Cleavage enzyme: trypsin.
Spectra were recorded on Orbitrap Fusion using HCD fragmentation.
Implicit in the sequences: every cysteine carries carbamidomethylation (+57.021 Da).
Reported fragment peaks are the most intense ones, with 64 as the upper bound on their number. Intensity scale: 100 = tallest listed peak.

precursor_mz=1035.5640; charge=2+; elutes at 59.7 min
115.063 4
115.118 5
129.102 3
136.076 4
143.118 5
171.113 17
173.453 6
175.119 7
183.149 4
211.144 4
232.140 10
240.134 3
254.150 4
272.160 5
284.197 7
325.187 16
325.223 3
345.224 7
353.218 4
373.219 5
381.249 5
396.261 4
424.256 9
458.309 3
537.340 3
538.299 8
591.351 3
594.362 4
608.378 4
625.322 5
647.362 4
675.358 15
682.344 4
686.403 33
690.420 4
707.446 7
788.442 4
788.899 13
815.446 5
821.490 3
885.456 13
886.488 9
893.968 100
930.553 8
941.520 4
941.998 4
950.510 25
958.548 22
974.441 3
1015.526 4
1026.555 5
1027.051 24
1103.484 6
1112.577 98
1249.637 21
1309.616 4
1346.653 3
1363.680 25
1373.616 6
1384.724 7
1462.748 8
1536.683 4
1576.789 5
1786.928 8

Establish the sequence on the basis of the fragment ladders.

Since the precursor at m/z 1035.5640 has charge 2+, its neutral mass is 2069.113 Da.

The y-ion series, read from the C-terminus, with a start of 19.018 (water plus a proton):
y1 175.119: +156.101 = R
y2 232.140: +57.021 = G
y3 345.224: +113.084 = L/I
y4 458.309: +113.085 = L/I
y6 686.403: +228.094 = possibly D + L/I, or E + V, or M + P, or N + N
y7 815.446: +129.043 = E
y8 886.488: +71.042 = A
y9 1015.526: +129.038 = E
y10 1112.577: +97.051 = P
y11 1249.637: +137.060 = H
y12 1363.680: +114.043 = N
y13 1462.748: +99.068 = V
y14 1576.789: +114.041 = N
y16 1786.928: +210.139 = possibly L/I + P
Subtracting the last y ion from MH+: 283.19 = an unassigned stretch

b series, N-terminal end first, starting from the mass of a proton (1.007):
b2 171.113: +170.106 = possibly A + V, or G + L/I
b3 284.197: +113.084 = L/I
b4 381.249: +97.052 = P
b6 608.378: +227.129 = possibly A + R, or L/I + N, or Q + V
b7 707.446: +99.068 = V
b8 821.490: +114.044 = N
b9 958.548: +137.058 = H
b? 1384.724: +426.176 = an unassigned stretch

From b 381.249, y 1576.789 and the neutral mass: 113.09 = L/I

Combined: <gap 170.106>LPLNVNHPEAE<gap 228.094>LLGR. These steps give only the mass of each gap. Read L as L or I.

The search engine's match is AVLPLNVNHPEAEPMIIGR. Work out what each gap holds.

- AV: calculated 170.106, observed 170.106
- PM: calculated 228.093, observed 228.094
Calculated mass 2069.109 Da; observed 2069.113 Da.

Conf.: 99%
Labelled peaks: [(143.12, "a_2+"), (171.11, "b_2+"), (175.12, "y_1+"), (183.15, "internal-LP-CO"), (211.14, "internal-LP"), (232.14, "y_2+"), (284.20, "b_3+"), (325.19, "internal-PLN"), (345.22, "y_3+"), (381.25, "b_4+"), (424.26, "internal-PLNV"), (458.31, "y_4+"), (538.30, "internal-PLNVN"), (591.35, "b_6-NH3+"), (608.38, "b_6+"), (625.32, "y_11++"), (675.36, "internal-PLNVNH"), (682.34, "y_12++"), (686.40, "y_6+"), (690.42, "b_7-NH3+"), (707.45, "b_7+"), (788.90, "y_14++"), (815.45, "y_7+"), (821.49, "b_8+"), (885.46, "y_16-NH3++"), (886.49, "y_8+"), (893.97, "y_16++"), (930.55, "a_9+"), (941.52, "b_9-NH3+"), (942.00, "y_17-NH3++"), (950.51, "y_17++"), (958.55, "b_9+"), (1015.53, "y_9+"), (1026.56, "parent-H2O++"), (1027.05, "parent-NH3++"), (1112.58, "y_10+"), (1249.64, "y_11+"), (1346.65, "y_12-NH3+"), (1363.68, "y_12+"), (1384.72, "b_13+"), (1462.75, "y_13+"), (1576.79, "y_14+"), (1786.93, "y_16+")]